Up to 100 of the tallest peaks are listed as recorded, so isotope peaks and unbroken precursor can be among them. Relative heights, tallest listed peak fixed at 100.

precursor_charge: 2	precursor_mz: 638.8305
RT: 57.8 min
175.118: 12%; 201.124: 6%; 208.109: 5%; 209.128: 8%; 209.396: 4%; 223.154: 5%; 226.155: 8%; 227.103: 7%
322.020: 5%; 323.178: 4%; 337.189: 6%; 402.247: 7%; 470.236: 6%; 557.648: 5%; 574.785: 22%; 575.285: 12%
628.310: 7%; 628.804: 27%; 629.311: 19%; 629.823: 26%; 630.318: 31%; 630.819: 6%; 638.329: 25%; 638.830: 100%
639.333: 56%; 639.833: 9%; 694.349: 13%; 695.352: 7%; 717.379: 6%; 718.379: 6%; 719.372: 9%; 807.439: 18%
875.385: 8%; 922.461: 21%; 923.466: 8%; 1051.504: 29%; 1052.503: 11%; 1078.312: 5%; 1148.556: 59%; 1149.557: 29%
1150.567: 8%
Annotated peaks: y1+ (175.118); b2-NH3+ (209.128); b2+ (226.155); internal PE (227.103); b3-H2O+ (337.189); y3+ (402.247); y9++ (574.785); y9++ iso1 (575.285); prec-H2O++ (629.823); prec-NH3++ (630.318); prec-NH3++ iso1 (630.819); prec++ (638.830); prec++ iso1 (639.333); prec++ iso2 (639.833); y5+ (694.349); y5+ iso1 (695.352); y6+ (807.439); y7+ (922.461); y7+ iso1 (923.466); y8+ (1051.504); y8+ iso1 (1052.503); y9+ (1148.556); y9+ iso1 (1149.557); y9+ iso2 (1150.567)
Shortlist:
#1 KPEDLYEQVR: 0.99
Mods: none | Molecular formula: C56H89N15O19 | Calculated monoisotopic mass: 1275.6459 Da | Precursor error: +0.4 ppm | Cleavages seen: 7 of 9 | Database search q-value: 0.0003 | From protein: Heterodisulfide reductase (hdrD, O67093) | Organism: Aquifex aeolicus | Observed mass: 1275.646 Da | Residues whose order the peaks leave open: Y6-E7, Q8-V9

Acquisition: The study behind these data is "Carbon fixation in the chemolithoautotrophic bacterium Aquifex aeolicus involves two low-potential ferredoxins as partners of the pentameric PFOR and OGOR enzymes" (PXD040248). Source species: Aquifex aeolicus. Conditions of this sample: strain: VF5; material: cells; medium: SME mineral medium with thiosulfate under H2/CO2; time: late exponential phase; extract: total protein extract (5% SDS), S-Trap digestion. The proteins were cleaved with trypsin. Fragment spectra were generated by HCD and measured on Q Exactive.